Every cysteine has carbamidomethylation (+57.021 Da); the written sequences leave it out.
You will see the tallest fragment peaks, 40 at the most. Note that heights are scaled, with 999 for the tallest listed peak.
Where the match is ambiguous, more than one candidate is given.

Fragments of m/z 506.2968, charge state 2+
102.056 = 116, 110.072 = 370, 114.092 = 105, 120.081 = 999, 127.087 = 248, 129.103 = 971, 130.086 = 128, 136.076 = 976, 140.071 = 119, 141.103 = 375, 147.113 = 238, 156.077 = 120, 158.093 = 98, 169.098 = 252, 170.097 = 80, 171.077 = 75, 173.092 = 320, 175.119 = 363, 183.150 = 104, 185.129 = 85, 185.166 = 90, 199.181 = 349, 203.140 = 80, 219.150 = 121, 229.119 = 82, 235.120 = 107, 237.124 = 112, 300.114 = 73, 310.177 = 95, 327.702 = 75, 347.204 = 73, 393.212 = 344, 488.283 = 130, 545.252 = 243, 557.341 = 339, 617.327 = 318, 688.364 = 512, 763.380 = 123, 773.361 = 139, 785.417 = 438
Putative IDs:
- LIPAEEALR: 0.99
Modified residues: none
Theoretical neutral mass: 1010.5760 Da
Cleavages seen: 5 of 8
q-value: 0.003
Protein: Plectin (PLEC, A0A9L0RSR0)
Location: 4020-4028
Observed mass: 1010.579 Da
Annotated peaks:
| m/z | ion |
|---|---|
| 175.119 | y1 |
| 488.283 | y4 |
| 617.327 | y5 |
| 688.364 | y6 |
| 785.417 | y7 |
| 393.212 | y7++ |
| 158.093 | y1-NH3 |
| 199.181 | a2 |
| 102.056 | Imm-E |

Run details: Sample from Equus caballus. Experimental condition: material: synovial fluid; extract: ProteoMiner depleted. The peptides come from proteins digested with trypsin. For these measurements the instrument was Q Exactive.